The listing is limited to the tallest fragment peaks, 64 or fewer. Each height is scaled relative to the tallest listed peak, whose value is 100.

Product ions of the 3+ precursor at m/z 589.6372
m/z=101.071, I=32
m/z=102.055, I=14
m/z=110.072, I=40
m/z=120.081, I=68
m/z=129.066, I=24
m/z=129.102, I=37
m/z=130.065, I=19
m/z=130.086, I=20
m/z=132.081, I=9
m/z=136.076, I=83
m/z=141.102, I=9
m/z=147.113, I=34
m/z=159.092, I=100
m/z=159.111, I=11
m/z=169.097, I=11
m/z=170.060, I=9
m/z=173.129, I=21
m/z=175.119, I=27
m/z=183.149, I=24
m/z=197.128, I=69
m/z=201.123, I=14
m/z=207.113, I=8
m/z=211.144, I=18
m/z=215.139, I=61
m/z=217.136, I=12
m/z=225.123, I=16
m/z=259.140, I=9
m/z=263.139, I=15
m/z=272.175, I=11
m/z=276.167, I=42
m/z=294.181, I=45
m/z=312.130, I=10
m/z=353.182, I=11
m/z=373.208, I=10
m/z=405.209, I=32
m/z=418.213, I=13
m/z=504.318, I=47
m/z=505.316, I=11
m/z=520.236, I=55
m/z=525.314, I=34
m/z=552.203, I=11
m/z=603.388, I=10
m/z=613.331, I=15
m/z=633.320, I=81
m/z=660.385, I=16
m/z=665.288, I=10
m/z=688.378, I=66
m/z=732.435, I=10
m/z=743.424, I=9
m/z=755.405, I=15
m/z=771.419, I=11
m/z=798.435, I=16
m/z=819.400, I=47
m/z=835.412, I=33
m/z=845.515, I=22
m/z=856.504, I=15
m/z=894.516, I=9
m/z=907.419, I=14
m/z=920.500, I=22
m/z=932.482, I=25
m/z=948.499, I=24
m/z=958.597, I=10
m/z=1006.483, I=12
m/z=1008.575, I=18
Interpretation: RPLSAYM[Oxidation]LWLN[Deamidated]ETR
Reliability: 99%
Molecular formula: C79H123N21O23S
Precursor mass error: +4.3 ppm
Cleavages seen: 9 of 13
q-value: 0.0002
Protein match: High mobility group protein Z (HmgZ, Q06943)
Species: Drosophila melanogaster
Observed mass: 1765.890 Da
Residues the ladder does not order: R1-A5
Labelled peaks: 175.119 = y1, 276.167 = y2, 405.209 = y3, 520.236 = y4, 633.320 = y5, 819.400 = y6, 932.482 = y7, 525.314 = b5, 688.378 = b6, 835.412 = b7, 418.213 = b7++, 948.499 = b8, 259.140 = y2-NH3, 771.419 = b7-CH4SO, 660.385 = a6, 920.500 = a8, 173.129 = internal LS-CO, 183.149 = internal PL-CO, 201.123 = internal LS, 211.144 = internal PL, 102.055 = Imm-E, 136.076 = Imm-Y, 159.092 = Imm-W

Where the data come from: The origin of the sample is Drosophila melanogaster. Proteolysis: trypsin. Instrument used: Q Exactive. Fragmentation used: HCD.